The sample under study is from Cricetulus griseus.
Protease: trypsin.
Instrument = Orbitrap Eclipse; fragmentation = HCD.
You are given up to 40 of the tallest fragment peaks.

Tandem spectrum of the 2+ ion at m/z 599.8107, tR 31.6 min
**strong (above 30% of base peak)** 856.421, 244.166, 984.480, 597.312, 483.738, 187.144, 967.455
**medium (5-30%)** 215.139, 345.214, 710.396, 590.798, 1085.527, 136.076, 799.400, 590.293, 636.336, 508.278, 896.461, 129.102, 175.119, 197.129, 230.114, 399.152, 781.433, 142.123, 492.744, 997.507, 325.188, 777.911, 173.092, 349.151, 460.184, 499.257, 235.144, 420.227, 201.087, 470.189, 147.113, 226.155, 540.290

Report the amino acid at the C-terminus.
That is lysine (K).

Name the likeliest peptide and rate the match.
LTQGYQYTPK [0.99]

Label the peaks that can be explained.
147.113 is y1; 244.166 is y2; 345.214 is y3; 508.278 is y4; 636.336 is y5; 799.400 is y6; 856.421 is y7; 984.480 is y8; 492.744 is y8^2; 1085.527 is y9; 215.139 is b2; 129.102 is y1-18; 226.155 is y2-18; 967.455 is y8-17; 483.738 is y8-18^2; 197.129 is b2-18; 325.188 is b3-18; 187.144 is a2; 590.798 is prec-18^2; 230.114 is int(TQ); 349.151 is int(QGY); 136.076 is Imm-Y

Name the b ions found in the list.
b2.

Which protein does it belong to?
Acyl-coenzyme A thioesterase 9 (H671_xg20731, A0A061HZ82), residues 42 to 51 (shared; other genes: 1).

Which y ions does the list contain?
y1, y2, y3, y4, y5, y6, y7, y8 and y9.

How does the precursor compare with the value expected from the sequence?
The expected m/z is 599.8088, making the error +3.2 ppm.